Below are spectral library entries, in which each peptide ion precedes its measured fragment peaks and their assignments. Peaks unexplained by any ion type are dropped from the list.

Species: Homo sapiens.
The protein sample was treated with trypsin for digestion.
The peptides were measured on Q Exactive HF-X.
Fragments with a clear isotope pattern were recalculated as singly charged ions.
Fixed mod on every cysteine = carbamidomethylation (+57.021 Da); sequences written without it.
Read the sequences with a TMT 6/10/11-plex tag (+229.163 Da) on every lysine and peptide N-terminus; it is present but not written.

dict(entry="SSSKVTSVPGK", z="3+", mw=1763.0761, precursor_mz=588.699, x=np.array([230.1708,317.2029,376.2766,433.2977,474.3009,530.3513,629.4202,716.4523,817.4998,848.5266,1020.6480,1048.6425,1107.6798,1117.6643,1135.6747,1206.7491,1234.7419]), int=np.array([725,59,181,93,46,1000,64,62,104,147,48,218,221,136,502,39,46]), annotation=["tag ion","b1","y1","y2","b5^2","y3","y4","y5","y6","b4","a6","b6","a7","b7-18","b7","a8","b8"])
Assignment confidence: 99%